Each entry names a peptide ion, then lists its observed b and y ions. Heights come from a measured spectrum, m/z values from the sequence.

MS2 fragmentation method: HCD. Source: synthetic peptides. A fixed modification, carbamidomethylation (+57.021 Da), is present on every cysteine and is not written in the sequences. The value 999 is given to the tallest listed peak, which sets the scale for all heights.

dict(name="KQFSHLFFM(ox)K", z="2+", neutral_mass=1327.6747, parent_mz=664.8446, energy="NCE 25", mz=np.array([147.113, 257.161, 294.148, 404.229, 441.217, 444.740, 491.261, 518.274, 536.768, 588.285, 591.792, 600.797, 628.320, 701.369, 741.404, 838.428, 888.473, 925.460, 1035.541, 1072.528, 1182.576, 1200.587]), intensity=np.array([190, 130, 310, 120, 290, 40, 70, 70, 60, 390, 789, 999, 210, 170, 350, 160, 270, 290, 250, 709, 150, 330]), annotation=["y1", "b2", "y2", "b3", "y3", "b7^2", "b4", "b8^2", "y8^2", "y4", "b9^2", "y9^2", "b5", "y5", "b6", "y6", "b7", "y7", "b8", "y8", "b9", "y9"])

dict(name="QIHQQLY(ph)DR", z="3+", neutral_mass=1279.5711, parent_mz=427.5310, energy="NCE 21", mz=np.array([175.119, 267.091, 290.146, 318.167, 323.633, 374.709, 379.209, 451.692, 496.223, 507.267, 520.221, 533.176, 576.763, 635.326, 646.260, 774.318]), intensity=np.array([110, 20, 190, 60, 110, 20, 60, 60, 20, 110, 220, 999, 170, 20, 290, 30]), annotation=["y1", "y3^2", "y2", "b5^2", "y4^2", "b6^2", "b3", "y6^2", "b7^2", "b4", "y7^2", "y3", "y8^2", "b5", "y4", "y5"])

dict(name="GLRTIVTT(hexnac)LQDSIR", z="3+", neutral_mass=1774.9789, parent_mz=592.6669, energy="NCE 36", mz=np.array([171.113, 175.119, 271.176, 288.203, 327.214, 366.206, 375.235, 428.262, 490.262, 541.346, 618.321, 640.414, 731.405, 741.462, 1045.589, 1286.731]), intensity=np.array([50, 430, 60, 70, 190, 30, 999, 50, 290, 120, 569, 340, 240, 160, 30, 30]), annotation=["b2", "y1", "b5^2", "y2", "b3", "y6^2", "y3", "b4", "y4", "b5", "y5", "b6", "y6", "b7", "b8", "b10"])

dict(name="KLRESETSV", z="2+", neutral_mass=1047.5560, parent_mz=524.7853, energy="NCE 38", mz=np.array([118.086, 205.118, 242.186, 306.166, 307.685, 372.206, 398.287, 422.730, 466.246, 527.330, 614.362, 743.405, 807.384, 844.452, 920.468, 931.484]), intensity=np.array([629, 999, 30, 40, 40, 200, 120, 230, 170, 80, 110, 879, 140, 290, 290, 250]), annotation=["y1", "y2", "b2", "y3", "b5^2", "b6^2", "b3", "b7^2", "b8^2", "b4", "b5", "b6", "y7", "b7", "y8", "b8"])

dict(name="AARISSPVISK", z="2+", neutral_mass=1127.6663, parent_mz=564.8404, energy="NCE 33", mz=np.array([143.081, 147.113, 234.145, 299.183, 342.195, 347.229, 391.730, 412.267, 448.272, 491.788, 499.299, 543.350, 586.331, 683.383, 717.414, 782.452, 830.498, 895.536, 982.568]), intensity=np.array([20, 230, 749, 40, 310, 200, 50, 10, 30, 20, 20, 30, 220, 10, 30, 999, 30, 470, 140]), annotation=["b2", "y1", "y2", "b3", "b7^2", "y3", "b8^2", "b4", "b9^2", "b10^2", "b5", "y5", "b6", "b7", "y7", "b8", "y8", "b9", "b10"])

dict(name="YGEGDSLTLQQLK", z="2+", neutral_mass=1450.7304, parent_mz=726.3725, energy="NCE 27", mz=np.array([147.113, 221.092, 260.197, 350.135, 388.255, 407.156, 516.314, 522.183, 609.215, 616.330, 629.398, 644.841, 722.299, 730.446, 823.347, 843.530, 930.562, 936.431, 1045.589, 1064.490, 1102.610, 1192.548, 1231.653, 1288.674, 1305.632]), intensity=np.array([180, 589, 180, 340, 240, 100, 350, 310, 50, 80, 400, 100, 70, 999, 40, 360, 639, 40, 260, 50, 789, 50, 180, 330, 40]), annotation=["y1", "b2", "y2", "b3", "y3", "b4", "y4", "b5", "b6", "y11^2", "y5", "y12^2", "b7", "y6", "b8", "y7", "y8", "b9", "y9", "b10", "y10", "b11", "y11", "y12", "b12"])

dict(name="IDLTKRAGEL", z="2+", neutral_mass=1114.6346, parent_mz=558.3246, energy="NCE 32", mz=np.array([132.102, 229.118, 337.203, 342.202, 387.727, 443.250, 444.269, 492.777, 501.783, 545.304, 673.399, 727.446, 774.447, 798.483, 855.505, 887.531, 984.547, 1002.558]), intensity=np.array([40, 310, 10, 50, 170, 30, 549, 190, 999, 140, 310, 30, 649, 10, 20, 390, 70, 420]), annotation=["y1", "b2", "y6^2", "b3", "y7^2", "b4", "y8^2", "b9^2", "y9^2", "y5", "y6", "b6", "y7", "b7", "b8", "y8", "b9", "y9"])

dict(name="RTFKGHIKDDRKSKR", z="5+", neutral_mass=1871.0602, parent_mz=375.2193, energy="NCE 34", mz=np.array([175.119, 195.627, 225.486, 243.138, 258.156, 259.674, 263.828, 295.674, 303.214, 323.531, 337.725, 361.873, 364.204, 382.563, 390.246, 395.238, 405.224, 420.746, 428.249, 447.257, 452.752, 484.793, 489.955, 516.799, 518.341, 533.319, 542.307, 573.341, 590.341, 641.871, 670.381, 674.442, 727.400, 858.487]), intensity=np.array([430, 10, 40, 20, 410, 10, 190, 20, 50, 10, 350, 20, 549, 30, 120, 999, 190, 50, 150, 250, 529, 10, 70, 589, 130, 60, 20, 390, 20, 30, 120, 10, 40, 40]), annotation=["y1", "y3^2", "y5^3", "b6^3", "b2", "y4^2", "y6^3", "b5^2", "y2", "b8^3", "y5^2", "b9^3", "b6^2", "y9^3", "y3", "y6^2", "b3", "b7^2", "y10^3", "y11^3", "y7^2", "b8^2", "y12^3", "y8^2", "y4", "b4", "b9^2", "y9^2", "b5", "y10^2", "y11^2", "y5", "b6", "y14^2"])

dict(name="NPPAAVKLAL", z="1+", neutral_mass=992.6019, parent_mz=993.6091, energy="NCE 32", mz=np.array([212.103, 309.156, 380.193, 444.318, 451.230, 543.386, 550.298, 614.424, 678.393, 782.513, 791.477, 862.515, 879.566]), intensity=np.array([230, 150, 240, 420, 689, 160, 899, 80, 220, 270, 829, 749, 999]), annotation=["b2", "b3", "b4", "y4", "b5", "y5", "b6", "y6", "b7", "y8", "b8", "b9", "y9"])

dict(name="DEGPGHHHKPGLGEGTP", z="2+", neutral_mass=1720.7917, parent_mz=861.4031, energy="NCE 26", mz=np.array([724.837, 727.362, 739.368, 753.348, 803.890, 867.349, 995.444]), intensity=np.array([176, 235, 294, 59, 999, 59, 176]), annotation=["b14^2", "y8", "y15^2", "b15^2", "y16^2", "b8", "b9"])

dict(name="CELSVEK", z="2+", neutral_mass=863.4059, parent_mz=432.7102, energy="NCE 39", mz=np.array([147.113, 276.155, 290.081, 375.224, 403.165, 462.256, 490.197, 575.340, 704.383]), intensity=np.array([951, 999, 983, 419, 258, 774, 81, 403, 145]), annotation=["y1", "y2", "b2", "y3", "b3", "y4", "b4", "y5", "y6"])

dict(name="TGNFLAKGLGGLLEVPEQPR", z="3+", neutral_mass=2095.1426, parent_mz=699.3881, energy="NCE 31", mz=np.array([159.076, 175.119, 272.172, 313.666, 363.201, 400.230, 529.273, 565.322, 621.864, 626.326, 686.385, 725.394, 732.404, 789.425, 854.437, 902.509, 959.531, 967.521, 969.544, 1016.552, 1129.636, 1137.626, 1194.648, 1242.720, 1364.753, 1371.763]), intensity=np.array([30, 10, 40, 180, 40, 50, 40, 20, 10, 999, 10, 250, 50, 10, 310, 40, 20, 120, 20, 50, 90, 10, 30, 20, 10, 20]), annotation=["b2", "y1", "y2", "y5^2", "y6^2", "y3", "y4", "b12^2", "b13^2", "y5", "b14^2", "y6", "b7", "b8", "y7", "b9", "b10", "y8", "y18^2", "b11", "b12", "y10", "y11", "b13", "y13", "b14"])

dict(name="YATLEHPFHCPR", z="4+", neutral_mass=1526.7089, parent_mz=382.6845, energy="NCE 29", mz=np.array([175.119, 271.799, 272.172, 285.134, 317.485, 358.668, 398.194, 407.195, 431.877, 432.202, 475.724, 540.246, 569.261, 596.788, 647.311, 716.330, 813.382, 950.441, 1079.484]), intensity=np.array([90, 10, 200, 140, 40, 50, 50, 350, 10, 240, 250, 130, 240, 190, 140, 160, 999, 40, 10]), annotation=["y1", "y6^3", "y2", "y4^2", "y7^3", "y5^2", "y9^3", "y6^2", "y10^3", "y3", "y7^2", "y8^2", "y4", "y9^2", "y10^2", "y5", "y6", "y7", "y8"])

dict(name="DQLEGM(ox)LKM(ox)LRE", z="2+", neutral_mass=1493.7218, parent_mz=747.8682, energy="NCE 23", mz=np.array([244.093, 304.162, 357.177, 417.246, 486.219, 505.262, 564.281, 569.783, 626.325, 674.342, 690.355, 692.376, 803.360, 805.460, 1009.517, 1078.491, 1138.559, 1251.644]), intensity=np.array([730, 115, 307, 115, 192, 230, 230, 269, 538, 384, 999, 154, 77, 154, 346, 38, 230, 77]), annotation=["b2", "y2", "b3", "y3", "b4", "y8^2", "y4", "y9^2", "y10^2", "b11^2", "y11^2", "y5", "b7", "y6", "y8", "b9", "y9", "y10"])